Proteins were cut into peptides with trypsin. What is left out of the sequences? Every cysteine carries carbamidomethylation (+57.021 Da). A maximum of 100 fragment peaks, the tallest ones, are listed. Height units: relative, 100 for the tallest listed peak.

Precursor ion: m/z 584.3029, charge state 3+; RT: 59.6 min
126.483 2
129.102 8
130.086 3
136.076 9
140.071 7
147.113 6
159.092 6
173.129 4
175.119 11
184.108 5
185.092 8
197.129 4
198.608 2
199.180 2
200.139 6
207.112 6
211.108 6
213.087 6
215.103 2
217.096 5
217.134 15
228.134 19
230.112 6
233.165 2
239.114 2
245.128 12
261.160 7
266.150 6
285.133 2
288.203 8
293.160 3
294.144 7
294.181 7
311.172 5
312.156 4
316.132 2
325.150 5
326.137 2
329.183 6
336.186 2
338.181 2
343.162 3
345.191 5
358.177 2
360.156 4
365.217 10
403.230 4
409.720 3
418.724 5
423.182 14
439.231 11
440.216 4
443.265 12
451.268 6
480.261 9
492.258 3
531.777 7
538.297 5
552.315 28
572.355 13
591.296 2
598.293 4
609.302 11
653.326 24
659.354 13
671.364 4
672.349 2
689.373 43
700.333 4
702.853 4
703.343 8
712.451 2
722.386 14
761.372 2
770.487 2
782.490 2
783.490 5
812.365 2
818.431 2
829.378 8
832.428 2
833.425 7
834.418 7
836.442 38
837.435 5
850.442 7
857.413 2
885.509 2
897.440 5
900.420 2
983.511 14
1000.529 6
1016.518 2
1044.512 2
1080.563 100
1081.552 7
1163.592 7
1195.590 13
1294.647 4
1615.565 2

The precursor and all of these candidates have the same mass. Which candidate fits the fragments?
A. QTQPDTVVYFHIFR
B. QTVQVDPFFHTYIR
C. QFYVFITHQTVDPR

Candidate B, QTVQVDPFFHTYIR.

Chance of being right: 0.99
Fragment ions: immonium Y 136.076, y1 175.119, internal VQ-CO 200.139, b2-NH3 213.087, internal VD 215.103, internal PF-CO 217.134, internal VQ 228.134, b2 230.112, internal HT 239.114, internal PF 245.128, internal FH 285.133, y2 288.203, b3-H2O 311.172, b3-NH3 312.156, b3 329.183, y5-H2O²⁺ 336.186, internal QVD 343.162, y5²⁺ 345.191, internal DPF 360.156, y6-H2O²⁺ 409.720, y6²⁺ 418.724, b4-H2O 439.231, b4-NH3 440.216, y3 451.268, y7²⁺ 492.258, y8-H2O²⁺ 531.777, b5-H2O 538.297, y4 552.315, b10-H2O²⁺ 591.296, y9²⁺ 598.293, b6-H2O 653.326, y5-H2O 671.364, y5-NH3 672.349, y5 689.373, y11-H2O²⁺ 702.853, y11-NH3²⁺ 703.343, y6-H2O 818.431, y6 836.442, b8-H2O 897.440, y7 983.511, b9-H2O 1044.512, y8 1080.563, y9 1195.590, y10 1294.647